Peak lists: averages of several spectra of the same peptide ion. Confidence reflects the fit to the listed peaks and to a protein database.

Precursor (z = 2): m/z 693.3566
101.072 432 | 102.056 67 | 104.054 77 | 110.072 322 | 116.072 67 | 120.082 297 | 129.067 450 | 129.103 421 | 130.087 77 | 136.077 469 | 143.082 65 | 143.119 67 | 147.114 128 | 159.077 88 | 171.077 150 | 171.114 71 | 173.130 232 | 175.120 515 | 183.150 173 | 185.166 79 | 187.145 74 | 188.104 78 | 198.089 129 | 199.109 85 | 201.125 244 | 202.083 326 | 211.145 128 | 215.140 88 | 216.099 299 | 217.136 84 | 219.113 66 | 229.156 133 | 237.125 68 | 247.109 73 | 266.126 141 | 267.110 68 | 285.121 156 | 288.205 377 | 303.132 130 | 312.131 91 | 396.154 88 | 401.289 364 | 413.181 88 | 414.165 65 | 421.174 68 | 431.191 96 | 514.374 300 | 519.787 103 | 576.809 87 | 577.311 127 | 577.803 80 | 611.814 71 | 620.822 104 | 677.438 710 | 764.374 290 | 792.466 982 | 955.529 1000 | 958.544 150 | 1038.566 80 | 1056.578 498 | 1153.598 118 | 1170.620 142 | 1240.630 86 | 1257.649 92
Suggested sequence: GASNTYDYLIIR, 0.99
Chemical formula: C62H96N16O20
Bond coverage: 10 of 11
Peak assignments:
- y1, 175.12
- y2, 288.21
- y3, 401.29
- y4, 514.37
- y5, 677.44
- y6, 792.47
- y7, 955.53
- y8, 1056.58
- y9, 1170.62
- y10, 1257.65
- b2, 129.07
- b3, 216.10
- b5, 431.19
- y8-H2O, 1038.57
- y8-H2O++, 519.79
- y9-NH3, 1153.60
- y9-H2O++, 576.81
- y10-NH3, 1240.63
- y10-NH3++, 620.82
- b3-H2O, 198.09
- b4-H2O, 312.13
- b5-H2O, 413.18
- b5-NH3, 414.17
- a2, 101.07
- a3, 188.10
- int. AS, 159.08
- int. SN, 202.08
- int. SNT-H2O, 285.12
- int. SNT, 303.13
- imm(Y), 136.08

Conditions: Sample organism: Escherichia coli. Fragmentation method: HCD.